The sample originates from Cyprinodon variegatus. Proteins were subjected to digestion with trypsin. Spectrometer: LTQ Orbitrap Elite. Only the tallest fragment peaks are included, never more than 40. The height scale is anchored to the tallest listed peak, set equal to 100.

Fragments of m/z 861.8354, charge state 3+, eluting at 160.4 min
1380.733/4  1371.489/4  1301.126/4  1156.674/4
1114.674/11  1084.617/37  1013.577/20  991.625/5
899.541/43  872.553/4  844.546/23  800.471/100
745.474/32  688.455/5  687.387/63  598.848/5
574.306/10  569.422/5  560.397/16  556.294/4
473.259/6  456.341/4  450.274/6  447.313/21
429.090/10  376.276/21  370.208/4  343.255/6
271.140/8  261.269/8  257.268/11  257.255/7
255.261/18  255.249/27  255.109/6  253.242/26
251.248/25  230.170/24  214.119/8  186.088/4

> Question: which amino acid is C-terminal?
K, lysine.

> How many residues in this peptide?
Length: 22 residues.

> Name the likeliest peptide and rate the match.
[TMT6plex]-NETLLVNASAGAVGNVVGQIAK[TMT6plex], confident

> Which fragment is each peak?
186.088 = int(NA) | 214.119 = int(VN) | 230.170 = tag ion | 271.140 = int(VGN) | 370.208 = int(VGNV) | 376.276 = y1+ | 447.313 = y2+ | 473.259 = b2+ | 556.294 = b3-H2O+ | 560.397 = y3+ | 574.306 = b3+ | 687.387 = b4+ | 688.455 = y4+ | 745.474 = y5+ | 800.471 = b5+ | 844.546 = y6+ | 899.541 = b6+ | 1013.577 = b7+ | 1084.617 = b8+ | 1114.674 = y9+